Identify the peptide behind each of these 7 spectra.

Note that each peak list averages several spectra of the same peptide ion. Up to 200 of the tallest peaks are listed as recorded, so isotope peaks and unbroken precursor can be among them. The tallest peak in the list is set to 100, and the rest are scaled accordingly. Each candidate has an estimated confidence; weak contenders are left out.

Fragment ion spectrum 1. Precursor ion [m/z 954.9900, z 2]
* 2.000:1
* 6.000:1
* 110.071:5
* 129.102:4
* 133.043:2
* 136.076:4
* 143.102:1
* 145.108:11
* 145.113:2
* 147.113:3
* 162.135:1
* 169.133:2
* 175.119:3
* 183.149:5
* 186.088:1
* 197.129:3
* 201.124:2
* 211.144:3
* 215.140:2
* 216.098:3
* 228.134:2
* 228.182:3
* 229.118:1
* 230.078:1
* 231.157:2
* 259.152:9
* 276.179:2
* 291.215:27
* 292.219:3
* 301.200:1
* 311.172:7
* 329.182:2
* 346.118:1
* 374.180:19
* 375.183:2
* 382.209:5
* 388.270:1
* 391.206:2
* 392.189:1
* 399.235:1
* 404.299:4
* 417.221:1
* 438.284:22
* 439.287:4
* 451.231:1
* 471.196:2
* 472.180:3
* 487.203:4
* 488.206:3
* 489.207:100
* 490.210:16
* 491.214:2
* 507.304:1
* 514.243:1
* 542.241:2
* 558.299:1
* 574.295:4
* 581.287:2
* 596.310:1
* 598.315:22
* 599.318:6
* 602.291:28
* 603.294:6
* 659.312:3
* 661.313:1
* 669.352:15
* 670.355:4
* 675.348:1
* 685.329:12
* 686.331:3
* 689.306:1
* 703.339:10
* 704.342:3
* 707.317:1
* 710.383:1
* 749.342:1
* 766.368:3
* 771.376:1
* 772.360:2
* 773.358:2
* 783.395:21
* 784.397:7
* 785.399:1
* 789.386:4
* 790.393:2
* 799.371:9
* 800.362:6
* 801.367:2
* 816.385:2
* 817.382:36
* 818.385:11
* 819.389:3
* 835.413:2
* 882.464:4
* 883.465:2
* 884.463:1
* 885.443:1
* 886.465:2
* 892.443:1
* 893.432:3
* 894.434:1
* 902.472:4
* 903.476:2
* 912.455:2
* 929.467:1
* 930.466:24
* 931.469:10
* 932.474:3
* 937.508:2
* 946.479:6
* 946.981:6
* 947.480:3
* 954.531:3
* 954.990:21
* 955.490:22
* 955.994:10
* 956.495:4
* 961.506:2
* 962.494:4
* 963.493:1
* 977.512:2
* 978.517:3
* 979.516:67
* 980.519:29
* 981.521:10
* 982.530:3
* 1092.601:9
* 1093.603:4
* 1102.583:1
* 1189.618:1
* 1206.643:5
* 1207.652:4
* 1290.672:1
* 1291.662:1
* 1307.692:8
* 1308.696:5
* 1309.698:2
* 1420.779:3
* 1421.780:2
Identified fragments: 291.215: y(1); 438.284: y(2); 598.315: y(3); 669.352: y(4); 783.395: y(5); 882.464: y(6); 979.516: y(7); 1092.601: y(8); 1206.643: y(9); 1307.692: y(10); 1420.779: y(11); 259.152: b(1); 374.180: b(2); 489.207: b(3); 602.291: b(4); 703.339: b(5); 817.382: b(6); 930.466: b(7); 581.287: y(3)-NH3; 766.368: y(5)-NH3; 962.494: y(7)-NH3; 1189.618: y(9)-NH3; 1290.672: y(10)-NH3; 471.196: b(3)-H2O; 472.180: b(3)-NH3; 685.329: b(5)-H2O; 799.371: b(6)-H2O; 800.362: b(6)-NH3; 912.455: b(7)-H2O; 231.157: a(1); 574.295: a(4); 675.348: a(5); 789.386: a(6); 902.472: a(7); 946.479: precursor-NH3 2+; 954.990: precursor 2+; 169.133: int(PV-CO); 183.149: int(LP-CO); 186.088: int(NA); 197.129: int(PV); 201.124: int(DI-CO); 211.144: int(LP); 215.140: int(IT); 216.098: int(TN); 228.134: int(NL); 229.118: int(DI); 311.172: int(PVN); 329.182: int(ITN); 346.118: int(NAC[Carbamidomethyl]); 382.209: int(PVNA); 542.241: int(PVNAC[Carbamidomethyl]); 689.306: int(PVNAC[Carbamidomethyl]F); 133.043: immonium C(cam); 145.108: tag ion; 292.219: y(1) M+1; 375.183: b(2) M+1; 439.287: y(2) M+1; 490.210: b(3) M+1; 491.214: b(3) M+2; 599.318: y(3) M+1; 603.294: b(4) M+1; 670.355: y(4) M+1; 686.331: b(5)-H2O M+1; 704.342: b(5) M+1; 784.397: y(5) M+1; 785.399: y(5) M+2; 790.393: a(6) M+1; 801.367: b(6)-NH3 M+1; 818.385: b(6) M+1; 819.389: b(6) M+2; 883.465: y(6) M+1; 884.463: y(6) M+2; 903.476: a(7) M+1; 931.469: b(7) M+1; 932.474: b(7) M+2; 946.981: precursor-NH3 2+ M+1; 947.480: precursor-NH3 2+ M+2; 955.490: precursor 2+ M+1; 955.994: precursor 2+ M+2; 956.495: precursor 2+ M+3; 963.493: y(7)-NH3 M+1; 980.519: y(7) M+1; 981.521: y(7) M+2; 982.530: y(7) M+3; 1093.603: y(8) M+1; 1207.652: y(9) M+1; 1291.662: y(10)-NH3 M+1; 1308.696: y(10) M+1; 1309.698: y(10) M+2; 1421.780: y(11) M+1
Potential peptides:
- [iTRAQ4plex]-NDDITNLPVNAC[Carbamidomethyl]FK[iTRAQ4plex]	99%

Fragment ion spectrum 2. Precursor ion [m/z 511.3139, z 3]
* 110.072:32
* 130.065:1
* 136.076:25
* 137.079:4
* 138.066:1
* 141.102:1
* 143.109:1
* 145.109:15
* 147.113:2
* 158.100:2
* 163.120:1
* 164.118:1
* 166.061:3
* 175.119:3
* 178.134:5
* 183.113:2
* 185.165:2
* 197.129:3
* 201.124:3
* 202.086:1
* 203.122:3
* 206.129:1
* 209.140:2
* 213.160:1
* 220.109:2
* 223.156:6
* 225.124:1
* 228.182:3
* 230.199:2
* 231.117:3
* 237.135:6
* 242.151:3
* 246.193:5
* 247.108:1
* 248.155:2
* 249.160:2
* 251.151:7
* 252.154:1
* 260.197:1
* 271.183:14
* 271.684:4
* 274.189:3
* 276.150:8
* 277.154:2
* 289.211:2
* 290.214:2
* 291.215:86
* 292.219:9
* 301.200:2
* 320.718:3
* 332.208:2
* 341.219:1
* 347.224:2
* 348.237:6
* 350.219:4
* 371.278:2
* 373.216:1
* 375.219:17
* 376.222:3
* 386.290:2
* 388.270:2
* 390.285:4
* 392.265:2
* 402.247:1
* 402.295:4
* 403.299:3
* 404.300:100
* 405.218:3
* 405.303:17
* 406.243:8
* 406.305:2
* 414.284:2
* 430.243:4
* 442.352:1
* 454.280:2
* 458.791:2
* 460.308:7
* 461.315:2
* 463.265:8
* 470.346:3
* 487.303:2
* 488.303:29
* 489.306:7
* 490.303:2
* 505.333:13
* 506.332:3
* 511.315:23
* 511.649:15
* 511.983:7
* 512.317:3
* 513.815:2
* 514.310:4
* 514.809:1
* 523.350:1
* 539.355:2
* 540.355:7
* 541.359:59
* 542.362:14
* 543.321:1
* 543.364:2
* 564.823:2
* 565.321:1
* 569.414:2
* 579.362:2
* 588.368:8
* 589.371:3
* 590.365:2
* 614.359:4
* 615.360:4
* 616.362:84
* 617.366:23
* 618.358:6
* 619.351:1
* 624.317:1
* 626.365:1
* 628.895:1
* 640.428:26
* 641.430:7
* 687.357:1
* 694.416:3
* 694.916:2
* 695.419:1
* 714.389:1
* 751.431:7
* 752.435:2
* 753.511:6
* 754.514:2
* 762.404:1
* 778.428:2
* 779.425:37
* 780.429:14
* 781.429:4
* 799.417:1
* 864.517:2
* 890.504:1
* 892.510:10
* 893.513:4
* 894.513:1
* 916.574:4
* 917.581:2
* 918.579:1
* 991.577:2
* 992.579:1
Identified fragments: 291.215: y(1); 404.300: y(2); 541.359: y(3); 271.183: y(3) 2+; 640.428: y(4); 320.718: y(4) 2+; 753.511: y(5); 916.574: y(6); 458.791: y(6) 2+; 579.362: y(8) 2+; 628.895: y(9) 2+; 276.150: b(1); 375.219: b(2); 488.303: b(3); 616.362: b(4); 779.425: b(5); 892.510: b(6); 991.577: b(7); 564.823: b(8) 2+; 274.189: y(1)-NH3; 386.290: y(2)-H2O; 523.350: y(3)-H2O; 514.310: y(7)-NH3 2+; 762.404: b(5)-NH3; 248.155: a(1); 347.224: a(2); 460.308: a(3); 588.368: a(4); 751.431: a(5); 864.517: a(6); 511.315: precursor 3+; 185.165: int(VL-CO); 209.140: int(VH-CO); 213.160: int(VL); 223.156: int(HL-CO); 237.135: int(VH); 242.151: int(LQ); 249.160: int(YL-CO); 251.151: int(HL); 277.154: int(YL); 341.219: int(VLQ); 350.219: int(LVH); 376.222: int(YLV); 405.218: int(LQY); 110.072: immonium H; 136.076: immonium Y; 145.109: tag ion; 137.079: immonium Y M+1; 252.154: int(HL) M+1; 271.684: y(3) 2+ M+1; 292.219: y(1) M+1; 405.303: y(2) M+1; 406.305: y(2) M+2; 461.315: a(3) M+1; 489.306: b(3) M+1; 490.303: b(3) M+2; 511.649: precursor 3+ M+1; 511.983: precursor 3+ M+2; 512.317: precursor 3+ M+3; 514.809: y(7)-NH3 2+ M+1; 542.362: y(3) M+1; 543.364: y(3) M+2; 565.321: b(8) 2+ M+1; 589.371: a(4) M+1; 590.365: a(4) M+2; 617.366: b(4) M+1; 641.430: y(4) M+1; 752.435: a(5) M+1; 754.514: y(5) M+1; 780.429: b(5) M+1; 781.429: b(5) M+2; 893.513: b(6) M+1; 894.513: b(6) M+2; 917.581: y(6) M+1; 918.579: y(6) M+2; 992.579: b(7) M+1
Potential peptides:
- [iTRAQ4plex]-MVLQYLVHLK[iTRAQ4plex]	99%

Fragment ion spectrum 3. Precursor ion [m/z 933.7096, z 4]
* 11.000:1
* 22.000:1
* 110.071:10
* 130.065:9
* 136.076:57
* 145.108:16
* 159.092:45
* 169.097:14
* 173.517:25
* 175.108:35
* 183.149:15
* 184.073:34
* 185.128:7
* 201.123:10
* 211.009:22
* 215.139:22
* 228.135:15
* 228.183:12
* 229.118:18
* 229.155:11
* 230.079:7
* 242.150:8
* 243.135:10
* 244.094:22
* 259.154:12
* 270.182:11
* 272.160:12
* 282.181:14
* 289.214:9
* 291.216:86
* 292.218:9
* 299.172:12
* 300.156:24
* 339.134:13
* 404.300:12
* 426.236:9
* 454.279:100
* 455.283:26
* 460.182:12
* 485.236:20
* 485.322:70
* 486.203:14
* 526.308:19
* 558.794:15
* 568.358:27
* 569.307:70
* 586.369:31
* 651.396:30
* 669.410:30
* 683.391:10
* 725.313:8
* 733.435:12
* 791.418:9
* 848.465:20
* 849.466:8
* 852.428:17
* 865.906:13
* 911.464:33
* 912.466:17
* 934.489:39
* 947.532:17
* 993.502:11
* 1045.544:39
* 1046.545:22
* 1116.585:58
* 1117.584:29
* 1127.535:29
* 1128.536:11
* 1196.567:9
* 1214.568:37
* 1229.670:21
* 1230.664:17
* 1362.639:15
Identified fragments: 291.216: y(1); 454.279: y(2); 569.307: y(3); 911.464: y(6); 1127.535: y(8); 1214.568: y(9); 259.154: b(1); 485.322: b(3); 586.369: b(4); 1045.544: b(8); 1116.585: b(9); 1229.670: b(10); 1196.567: y(9)-H2O; 568.358: b(4)-H2O; 669.410: b(5)-H2O; 185.128: int(AL); 201.123: int(ID-CO); 215.139: int(LT); 228.135: int(LN); 229.118: int(ID); 230.079: int(DN); 244.094: int(DQ); 299.172: int(ALN); 300.156: int(DAL); 460.182: int(TWGD); 136.076: immonium Y; 159.092: immonium W; 145.108: tag ion; 292.218: y(1) M+1; 455.283: y(2) M+1; 912.466: y(6) M+1; 1046.545: b(8) M+1; 1117.584: b(9) M+1; 1128.536: y(8) M+1; 1230.664: b(10) M+1
Potential peptides:
- [iTRAQ4plex]-NILTTWGDALTDQEAIDALNAFSSEDNIDYK[iTRAQ4plex]	90%

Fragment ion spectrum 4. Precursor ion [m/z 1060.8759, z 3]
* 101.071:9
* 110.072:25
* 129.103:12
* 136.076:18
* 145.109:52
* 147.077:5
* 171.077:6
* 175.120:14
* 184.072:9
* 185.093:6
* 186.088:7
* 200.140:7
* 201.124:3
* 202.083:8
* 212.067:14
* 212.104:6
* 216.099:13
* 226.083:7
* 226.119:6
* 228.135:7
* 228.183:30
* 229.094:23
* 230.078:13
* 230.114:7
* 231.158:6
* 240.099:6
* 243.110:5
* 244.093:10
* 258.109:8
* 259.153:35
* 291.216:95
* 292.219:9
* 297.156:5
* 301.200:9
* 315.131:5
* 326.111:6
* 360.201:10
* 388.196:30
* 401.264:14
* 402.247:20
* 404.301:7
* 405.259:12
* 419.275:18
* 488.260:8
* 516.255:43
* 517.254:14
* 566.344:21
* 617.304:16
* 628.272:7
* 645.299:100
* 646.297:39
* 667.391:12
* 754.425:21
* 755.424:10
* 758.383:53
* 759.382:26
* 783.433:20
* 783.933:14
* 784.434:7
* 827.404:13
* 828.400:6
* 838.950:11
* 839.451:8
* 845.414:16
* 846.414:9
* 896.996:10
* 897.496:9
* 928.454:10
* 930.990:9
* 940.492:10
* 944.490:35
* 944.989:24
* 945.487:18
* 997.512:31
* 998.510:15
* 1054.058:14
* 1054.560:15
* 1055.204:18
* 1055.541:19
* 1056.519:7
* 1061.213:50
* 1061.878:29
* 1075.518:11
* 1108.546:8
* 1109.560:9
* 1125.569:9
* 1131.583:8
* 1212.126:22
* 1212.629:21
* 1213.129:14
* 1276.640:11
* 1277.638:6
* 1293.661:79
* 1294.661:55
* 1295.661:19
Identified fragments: 291.216: y(1); 419.275: y(2); 566.344: y(3); 667.391: y(4); 754.425: y(5); 940.492: y(7); 997.512: y(8); 1125.569: y(9); 1293.661: y(11); 783.433: y(12) 2+; 896.996: y(14) 2+; 1054.058: y(17) 2+; 1212.126: y(20) 2+; 259.153: b(1); 388.196: b(2); 516.255: b(3); 645.299: b(4); 758.383: b(5); 845.414: b(6); 944.490: b(14) 2+; 401.264: y(2)-H2O; 402.247: y(2)-NH3; 1108.546: y(9)-NH3; 1276.640: y(11)-NH3; 838.950: y(13)-NH3 2+; 628.272: b(4)-NH3; 827.404: b(6)-H2O; 928.454: b(7)-H2O; 1056.519: b(8)-H2O; 231.158: a(1); 360.201: a(2); 488.260: a(3); 617.304: a(4); 1055.204: precursor-NH3 3+; 186.088: int(QG); 200.140: int(VQ-CO); 201.124: int(IS); 212.104: int(TQ-H2O); 226.083: int(GGE-H2O); 228.135: int(VQ); 230.114: int(TQ); 240.099: int(EQ-H2O); 243.110: int(QGG); 244.093: int(GGE); 258.109: int(EQ); 297.156: int(PAQ); 315.131: int(GQE); 101.071: immonium Q; 145.109: tag ion; 292.219: y(1) M+1; 517.254: b(3) M+1; 646.297: b(4) M+1; 755.424: y(5) M+1; 759.382: b(5) M+1; 783.933: y(12) 2+ M+1; 784.434: y(12) 2+ M+2; 828.400: b(6)-H2O M+1; 839.451: y(13)-NH3 2+ M+1; 846.414: b(6) M+1; 897.496: y(14) 2+ M+1; 944.989: b(14) 2+ M+1; 945.487: b(14) 2+ M+2; 998.510: y(8) M+1; 1054.560: y(17) 2+ M+1; 1055.541: precursor-NH3 3+ M+1; 1109.560: y(9)-NH3 M+1; 1212.629: y(20) 2+ M+1; 1213.129: y(20) 2+ M+2; 1277.638: y(11)-NH3 M+1; 1294.661: y(11) M+1; 1295.661: y(11) M+2
Potential peptides:
- [iTRAQ4plex]-NEQEISTQGQEVQK[iTRAQ4plex]PAQGGESTFQK[iTRAQ4plex]	99%

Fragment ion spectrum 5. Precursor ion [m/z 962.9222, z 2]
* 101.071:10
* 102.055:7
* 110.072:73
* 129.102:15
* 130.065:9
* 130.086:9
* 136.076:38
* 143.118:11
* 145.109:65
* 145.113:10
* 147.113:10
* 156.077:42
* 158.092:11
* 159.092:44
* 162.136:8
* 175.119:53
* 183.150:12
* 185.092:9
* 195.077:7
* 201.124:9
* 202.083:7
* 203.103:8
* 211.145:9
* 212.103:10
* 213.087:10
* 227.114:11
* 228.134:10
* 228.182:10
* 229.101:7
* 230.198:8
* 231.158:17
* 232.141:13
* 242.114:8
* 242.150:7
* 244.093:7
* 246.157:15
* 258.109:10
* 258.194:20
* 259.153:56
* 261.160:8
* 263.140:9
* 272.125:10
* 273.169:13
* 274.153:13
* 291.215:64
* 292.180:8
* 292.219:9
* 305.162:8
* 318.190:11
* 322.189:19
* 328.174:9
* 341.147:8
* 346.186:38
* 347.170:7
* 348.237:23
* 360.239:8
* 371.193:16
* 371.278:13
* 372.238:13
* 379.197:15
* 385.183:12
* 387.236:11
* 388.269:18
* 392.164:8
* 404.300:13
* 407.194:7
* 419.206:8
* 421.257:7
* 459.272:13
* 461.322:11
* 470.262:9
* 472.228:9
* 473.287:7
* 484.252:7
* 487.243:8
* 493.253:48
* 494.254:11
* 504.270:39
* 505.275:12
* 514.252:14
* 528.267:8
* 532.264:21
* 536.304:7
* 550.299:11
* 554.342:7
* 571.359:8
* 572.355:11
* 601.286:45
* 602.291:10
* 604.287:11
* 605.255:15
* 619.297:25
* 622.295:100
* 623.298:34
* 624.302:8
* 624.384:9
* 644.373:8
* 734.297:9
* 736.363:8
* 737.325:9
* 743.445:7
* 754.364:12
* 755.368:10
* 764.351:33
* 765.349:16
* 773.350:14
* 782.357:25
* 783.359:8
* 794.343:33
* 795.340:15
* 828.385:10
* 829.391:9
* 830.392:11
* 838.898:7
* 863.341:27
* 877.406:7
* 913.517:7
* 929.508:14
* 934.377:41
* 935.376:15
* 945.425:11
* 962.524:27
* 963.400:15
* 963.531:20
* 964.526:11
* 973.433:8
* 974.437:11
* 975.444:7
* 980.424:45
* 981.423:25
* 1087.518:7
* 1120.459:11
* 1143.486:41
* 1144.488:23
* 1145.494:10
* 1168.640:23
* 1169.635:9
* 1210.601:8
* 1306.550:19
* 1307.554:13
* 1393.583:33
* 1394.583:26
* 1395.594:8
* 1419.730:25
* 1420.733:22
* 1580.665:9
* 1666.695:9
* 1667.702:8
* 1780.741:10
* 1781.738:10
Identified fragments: 175.119: y(1); 322.189: y(2); 493.253: y(4); 622.295: y(5); 737.325: y(6); 794.343: y(7); 980.424: y(8); 1143.486: y(9); 1306.550: y(10); 1393.583: y(11); 1666.695: y(13); 259.153: b(1); 346.186: b(2); 532.264: b(3); 619.297: b(4); 782.357: b(5); 945.425: b(6); 158.092: y(1)-NH3; 305.162: y(2)-NH3; 419.206: y(3)-NH3; 604.287: y(5)-H2O; 328.174: b(2)-H2O; 514.252: b(3)-H2O; 601.286: b(4)-H2O; 764.351: b(5)-H2O; 231.158: a(1); 318.190: a(2); 504.270: a(3); 754.364: a(5); 102.055: immonium E; 136.076: immonium Y; 159.092: immonium W; 145.109: tag ion; 494.254: y(4) M+1; 505.275: a(3) M+1; 602.291: b(4)-H2O M+1; 623.298: y(5) M+1; 624.302: y(5) M+2; 755.368: a(5) M+1; 765.349: b(5)-H2O M+1; 783.359: b(5) M+1; 795.340: y(7) M+1; 981.423: y(8) M+1; 1144.488: y(9) M+1; 1145.494: y(9) M+2; 1307.554: y(10) M+1; 1394.583: y(11) M+1; 1395.594: y(11) M+2; 1667.702: y(13) M+1
Potential peptides:
- [iTRAQ4plex]-NSWSYYWGDEGNFR	99%

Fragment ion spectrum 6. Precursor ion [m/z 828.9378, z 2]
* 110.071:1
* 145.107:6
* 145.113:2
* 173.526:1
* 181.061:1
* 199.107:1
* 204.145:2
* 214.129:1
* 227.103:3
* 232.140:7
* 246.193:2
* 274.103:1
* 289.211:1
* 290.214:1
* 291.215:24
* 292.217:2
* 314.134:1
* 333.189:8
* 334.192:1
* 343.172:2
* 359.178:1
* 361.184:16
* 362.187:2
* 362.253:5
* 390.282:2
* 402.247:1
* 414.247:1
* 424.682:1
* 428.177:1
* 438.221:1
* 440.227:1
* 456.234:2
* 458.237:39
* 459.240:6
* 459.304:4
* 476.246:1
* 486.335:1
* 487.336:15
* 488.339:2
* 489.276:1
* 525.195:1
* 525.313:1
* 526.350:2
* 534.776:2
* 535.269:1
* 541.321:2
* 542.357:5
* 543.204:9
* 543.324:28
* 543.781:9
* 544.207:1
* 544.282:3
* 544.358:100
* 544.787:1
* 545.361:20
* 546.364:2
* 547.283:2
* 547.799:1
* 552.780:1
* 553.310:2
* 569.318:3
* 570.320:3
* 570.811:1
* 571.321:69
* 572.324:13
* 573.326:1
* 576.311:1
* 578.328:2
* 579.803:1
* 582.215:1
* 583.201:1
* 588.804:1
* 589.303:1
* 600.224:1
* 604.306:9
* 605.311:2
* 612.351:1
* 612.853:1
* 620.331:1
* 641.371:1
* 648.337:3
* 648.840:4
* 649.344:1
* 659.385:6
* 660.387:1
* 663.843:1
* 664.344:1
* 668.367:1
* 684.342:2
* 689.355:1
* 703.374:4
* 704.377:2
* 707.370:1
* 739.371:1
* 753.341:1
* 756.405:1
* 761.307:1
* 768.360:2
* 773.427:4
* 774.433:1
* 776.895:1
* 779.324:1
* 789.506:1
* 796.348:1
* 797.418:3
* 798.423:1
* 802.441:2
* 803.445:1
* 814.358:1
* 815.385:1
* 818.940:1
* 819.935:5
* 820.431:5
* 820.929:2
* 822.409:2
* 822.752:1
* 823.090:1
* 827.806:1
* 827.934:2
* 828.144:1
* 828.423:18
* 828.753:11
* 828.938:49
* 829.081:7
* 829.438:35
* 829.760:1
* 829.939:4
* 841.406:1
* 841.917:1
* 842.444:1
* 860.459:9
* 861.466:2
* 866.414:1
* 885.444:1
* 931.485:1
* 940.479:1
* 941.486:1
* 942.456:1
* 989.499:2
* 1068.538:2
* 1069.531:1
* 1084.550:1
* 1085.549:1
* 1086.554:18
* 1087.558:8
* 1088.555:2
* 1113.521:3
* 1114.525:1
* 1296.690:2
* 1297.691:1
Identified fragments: 291.215: y(1); 390.282: y(2); 487.336: y(3); 544.358: y(4); 659.385: y(5); 773.427: y(6); 860.459: y(7); 989.499: y(8); 1086.554: y(9); 543.781: y(9) 2+; 1296.690: y(11); 232.140: b(1); 361.184: b(2); 458.237: b(3); 571.321: b(4); 668.367: b(5); 797.418: b(6); 1113.521: b(9); 526.350: y(4)-H2O; 641.371: y(5)-H2O; 756.405: y(6)-NH3; 842.444: y(7)-H2O; 1068.538: y(9)-H2O; 534.776: y(9)-H2O 2+; 535.269: y(9)-NH3 2+; 343.172: b(2)-H2O; 440.227: b(3)-H2O; 553.310: b(4)-H2O; 204.145: a(1); 333.189: a(2); 543.324: a(4); 819.935: precursor-H2O 2+; 828.938: precursor 2+; 199.107: int(EP-CO); 227.103: int(EP); 314.134: int(PES); 428.177: int(PESN); 543.204: int(PESND); 600.224: int(PESNDG); 145.107: tag ion; 292.217: y(1) M+1; 334.192: a(2) M+1; 362.187: b(2) M+1; 459.240: b(3) M+1; 488.339: y(3) M+1; 544.207: int(PESND) M+1; 544.282: y(9) 2+ M+1; 544.787: y(9) 2+ M+2; 545.361: y(4) M+1; 546.364: y(4) M+2; 572.324: b(4) M+1; 573.326: b(4) M+2; 660.387: y(5) M+1; 774.433: y(6) M+1; 798.423: b(6) M+1; 820.431: precursor-H2O 2+ M+1; 820.929: precursor-H2O 2+ M+2; 829.438: precursor 2+ M+1; 829.939: precursor 2+ M+2; 861.466: y(7) M+1; 1069.531: y(9)-H2O M+1; 1087.558: y(9) M+1; 1088.555: y(9) M+2; 1114.525: b(9) M+1; 1297.691: y(11) M+1
Potential peptides:
- [iTRAQ4plex]-SEPIPESNDGPVK[iTRAQ4plex]	99%

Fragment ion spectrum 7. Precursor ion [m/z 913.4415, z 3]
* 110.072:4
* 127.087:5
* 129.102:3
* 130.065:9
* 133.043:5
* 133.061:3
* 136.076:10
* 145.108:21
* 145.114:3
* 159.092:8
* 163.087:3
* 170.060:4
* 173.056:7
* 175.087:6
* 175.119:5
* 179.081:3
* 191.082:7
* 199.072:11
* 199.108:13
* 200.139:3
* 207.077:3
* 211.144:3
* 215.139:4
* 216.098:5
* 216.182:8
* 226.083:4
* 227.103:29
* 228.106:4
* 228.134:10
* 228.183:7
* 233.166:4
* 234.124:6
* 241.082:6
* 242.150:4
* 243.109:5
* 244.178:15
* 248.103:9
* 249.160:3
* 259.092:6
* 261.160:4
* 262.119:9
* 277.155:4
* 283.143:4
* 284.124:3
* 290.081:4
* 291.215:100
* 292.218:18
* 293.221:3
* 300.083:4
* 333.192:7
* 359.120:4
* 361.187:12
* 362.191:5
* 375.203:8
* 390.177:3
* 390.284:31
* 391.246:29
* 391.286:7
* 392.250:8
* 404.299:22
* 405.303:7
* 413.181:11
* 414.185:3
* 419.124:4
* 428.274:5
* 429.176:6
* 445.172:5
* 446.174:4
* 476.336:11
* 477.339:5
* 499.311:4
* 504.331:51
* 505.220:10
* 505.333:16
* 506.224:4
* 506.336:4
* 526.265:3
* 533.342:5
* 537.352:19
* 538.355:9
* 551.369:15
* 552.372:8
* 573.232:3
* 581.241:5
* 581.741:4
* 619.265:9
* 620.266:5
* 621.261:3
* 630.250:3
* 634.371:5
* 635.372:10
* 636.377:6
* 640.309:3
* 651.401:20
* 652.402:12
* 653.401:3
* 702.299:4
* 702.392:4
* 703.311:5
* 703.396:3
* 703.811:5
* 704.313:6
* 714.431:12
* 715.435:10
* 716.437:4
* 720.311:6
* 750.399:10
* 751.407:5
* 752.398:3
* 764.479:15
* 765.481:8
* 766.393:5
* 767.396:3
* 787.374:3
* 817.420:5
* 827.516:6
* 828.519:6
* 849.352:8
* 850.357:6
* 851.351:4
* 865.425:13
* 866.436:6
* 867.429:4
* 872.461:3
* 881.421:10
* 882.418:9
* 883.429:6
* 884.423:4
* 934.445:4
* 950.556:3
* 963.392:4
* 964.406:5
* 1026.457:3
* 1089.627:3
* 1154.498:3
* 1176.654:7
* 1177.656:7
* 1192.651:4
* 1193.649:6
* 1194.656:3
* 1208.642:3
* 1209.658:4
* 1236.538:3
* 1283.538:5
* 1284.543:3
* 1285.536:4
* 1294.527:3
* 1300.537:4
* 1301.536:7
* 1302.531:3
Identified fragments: 291.215: y(1); 404.299: y(2); 551.369: y(3); 505.220: b(3); 619.265: b(4); 720.311: b(5); 849.352: b(6); 963.392: b(7); 702.299: b(5)-H2O; 375.203: int(NFL); 390.177: int(QNF); 445.172: int(NDNT); 145.108: tag ion; 292.218: y(1) M+1; 293.221: y(1) M+2; 405.303: y(2) M+1; 506.224: b(3) M+1; 552.372: y(3) M+1; 620.266: b(4) M+1; 621.261: b(4) M+2; 850.357: b(6) M+1; 851.351: b(6) M+2
Potential peptides:
- [iTRAQ4plex]-MNDNTENNTNLLQNFLS[Phospho]FIK[iTRAQ4plex]	85%
- [iTRAQ4plex]-MNDNTENNT[Phospho]NLLQNFLSFIK[iTRAQ4plex]	5%

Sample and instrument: The biological source of the sample is Plasmodium falciparum. Frag. method: HCD.